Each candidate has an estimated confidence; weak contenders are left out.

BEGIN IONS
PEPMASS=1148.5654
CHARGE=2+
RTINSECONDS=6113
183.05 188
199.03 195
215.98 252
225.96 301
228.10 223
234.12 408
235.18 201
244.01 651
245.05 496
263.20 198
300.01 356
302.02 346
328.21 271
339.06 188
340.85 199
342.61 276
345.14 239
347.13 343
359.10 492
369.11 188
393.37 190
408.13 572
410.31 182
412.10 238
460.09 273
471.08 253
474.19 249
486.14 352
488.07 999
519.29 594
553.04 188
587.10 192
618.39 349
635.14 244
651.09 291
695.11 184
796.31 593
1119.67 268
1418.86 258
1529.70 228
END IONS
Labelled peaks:
y2	234.12
y3	347.13
y5	519.29
y6	618.39
y11	1119.67
y14	1418.86
b2	244.01
b3	359.10
b4	488.07
b5	651.09
y15-NH3	1529.70
b2-H2O	225.96
b4-NH3	471.08
a2	215.98
a4	460.09
Hits:
1. NEDEYVQLSVDLASDVTALSK (confidence 99%)
PTMs: none; Elemental formula: C98H158N24O39; Mass error: +1.9 ppm; Matched intensity: 47%; Bonds covered: 10 of 20; Measured neutral mass: 2295.116 Da

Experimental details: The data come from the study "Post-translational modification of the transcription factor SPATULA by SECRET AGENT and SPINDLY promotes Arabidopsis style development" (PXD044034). Taxonomy: Arabidopsis thaliana. Experimental condition: material: inflorescence. The proteins were cleaved with trypsin. Acquisition: HCD on Orbitrap Fusion. The fragment scans are low resolution (about ±0.5 m/z).